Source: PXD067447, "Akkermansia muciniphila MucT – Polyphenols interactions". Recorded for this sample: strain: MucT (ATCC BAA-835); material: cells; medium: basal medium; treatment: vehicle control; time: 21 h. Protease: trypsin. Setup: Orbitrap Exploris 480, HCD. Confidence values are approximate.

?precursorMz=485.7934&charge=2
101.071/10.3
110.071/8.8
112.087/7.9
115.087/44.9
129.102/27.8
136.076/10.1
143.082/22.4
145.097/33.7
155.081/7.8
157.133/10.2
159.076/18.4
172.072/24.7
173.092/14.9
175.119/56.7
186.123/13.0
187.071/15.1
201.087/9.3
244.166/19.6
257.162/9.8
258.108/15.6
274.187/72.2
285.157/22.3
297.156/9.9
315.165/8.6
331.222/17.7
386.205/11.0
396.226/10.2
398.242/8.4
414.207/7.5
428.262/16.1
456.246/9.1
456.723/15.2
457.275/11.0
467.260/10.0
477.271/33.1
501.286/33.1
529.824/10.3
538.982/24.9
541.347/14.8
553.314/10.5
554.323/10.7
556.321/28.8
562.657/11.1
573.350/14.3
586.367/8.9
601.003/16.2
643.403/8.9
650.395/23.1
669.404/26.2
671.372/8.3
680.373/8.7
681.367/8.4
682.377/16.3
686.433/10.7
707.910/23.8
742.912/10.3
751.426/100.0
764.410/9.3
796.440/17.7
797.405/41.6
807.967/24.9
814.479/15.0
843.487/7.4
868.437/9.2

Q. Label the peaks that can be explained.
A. {"y1+": 175.119, "y2+": 331.222, "y4+": 573.350, "y5+": 686.433, "b2+": 172.072, "b3+": 285.157, "b4+": 398.242, "y4-NH3+": 556.321, "y5-NH3+": 669.404, "a3+": 257.162, "immonium R-NH3": 112.087}

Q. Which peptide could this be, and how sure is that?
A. GNIILERR [0.99]

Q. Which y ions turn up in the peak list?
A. y1, y2, y4 and y5.